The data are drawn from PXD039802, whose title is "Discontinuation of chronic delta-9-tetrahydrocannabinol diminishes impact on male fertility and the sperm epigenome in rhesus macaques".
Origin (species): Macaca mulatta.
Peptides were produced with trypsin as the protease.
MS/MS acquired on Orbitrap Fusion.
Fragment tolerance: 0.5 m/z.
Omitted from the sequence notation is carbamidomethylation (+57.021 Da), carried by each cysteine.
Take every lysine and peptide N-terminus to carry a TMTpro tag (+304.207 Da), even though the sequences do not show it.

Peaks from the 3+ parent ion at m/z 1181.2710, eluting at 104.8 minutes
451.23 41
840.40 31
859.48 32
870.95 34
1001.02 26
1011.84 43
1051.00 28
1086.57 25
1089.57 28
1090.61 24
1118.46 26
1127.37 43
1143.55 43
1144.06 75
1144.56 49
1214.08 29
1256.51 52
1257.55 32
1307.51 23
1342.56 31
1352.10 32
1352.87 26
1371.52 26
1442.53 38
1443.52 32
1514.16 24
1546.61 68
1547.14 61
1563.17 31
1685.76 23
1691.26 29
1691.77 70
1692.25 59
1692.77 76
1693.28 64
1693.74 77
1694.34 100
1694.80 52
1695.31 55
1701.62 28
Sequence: LVNEVTEFAKTCVADESAENCDK
Estimated probability: 99%
PTMs: only the fixed ones; Elemental formula: C132[13C]21H248N32[15N]6O52S2; Calculated monoisotopic mass: 3540.7898 Da; Share of listed intensity explained: 48%; Bond coverage: 13 of 22; Measured neutral mass: 3540.791 Da
Identified fragments:
m/z 451.23: y1
m/z 840.40: y4
m/z 1127.37: y7
m/z 1256.51: y8
m/z 1371.52: y9
m/z 1442.53: y10
m/z 1701.62: y12
m/z 1118.46: y14^2
m/z 1342.56: y18^2
m/z 1563.17: y22^2
m/z 859.48: b5
m/z 1089.57: b7
m/z 1307.51: b9
m/z 870.95: b10^2
m/z 1001.02: b12^2
m/z 1051.00: b13^2
m/z 1086.57: b14^2
m/z 1144.06: b15^2
m/z 1352.10: b19^2
m/z 1546.61: b22^2
m/z 1090.61: b7 iso1
m/z 1257.55: y8 iso1
m/z 1443.52: y10 iso1